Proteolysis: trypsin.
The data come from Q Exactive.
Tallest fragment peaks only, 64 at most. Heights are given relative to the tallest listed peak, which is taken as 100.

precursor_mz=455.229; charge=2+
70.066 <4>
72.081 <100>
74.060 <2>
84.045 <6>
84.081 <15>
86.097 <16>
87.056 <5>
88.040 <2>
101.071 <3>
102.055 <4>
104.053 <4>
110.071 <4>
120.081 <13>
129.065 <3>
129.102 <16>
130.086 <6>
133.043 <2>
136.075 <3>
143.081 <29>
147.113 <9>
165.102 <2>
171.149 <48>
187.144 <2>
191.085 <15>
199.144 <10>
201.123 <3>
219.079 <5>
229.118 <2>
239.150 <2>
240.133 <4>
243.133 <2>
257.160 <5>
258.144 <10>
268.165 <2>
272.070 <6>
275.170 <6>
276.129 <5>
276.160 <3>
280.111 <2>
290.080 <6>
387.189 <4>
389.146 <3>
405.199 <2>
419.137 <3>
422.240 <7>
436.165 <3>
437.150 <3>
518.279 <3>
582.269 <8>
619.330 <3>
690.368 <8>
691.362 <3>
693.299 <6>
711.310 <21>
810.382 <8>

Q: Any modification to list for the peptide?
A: Yes; carbamidomethylation on C4.

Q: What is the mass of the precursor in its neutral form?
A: 908.443 Da, from (m/z − 1.00728) × 2.

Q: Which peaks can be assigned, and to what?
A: 72.081 imm V, 84.045 imm E-H2O, 84.081 imm K-NH3, 101.071 imm Q, 102.055 imm E, 120.081 imm F, 129.102 y1-H2O, 130.086 y1-NH3, 133.043 imm C(cam), 147.113 y1, 171.149 a2, 199.144 b2, 201.123 internal-VE-CO, 229.118 internal-VE, 257.160 y2-H2O, 258.144 y2-NH3, 272.070 internal-EC(+57.02)-H2O, 275.170 y2, 290.080 internal-EC(+57.02), 389.146 internal-VEC(+57.02), 419.137 internal-EC(+57.02)F-H2O, 422.240 y3, 436.165 internal-C(+57.02)FQ, 437.150 internal-EC(+57.02)F, 582.269 y4, 693.299 y5-H2O, 711.310 y5, 810.382 y6

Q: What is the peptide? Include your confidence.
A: VVEC(+57.02)FQK
Confidence in the match: almost certain, 99%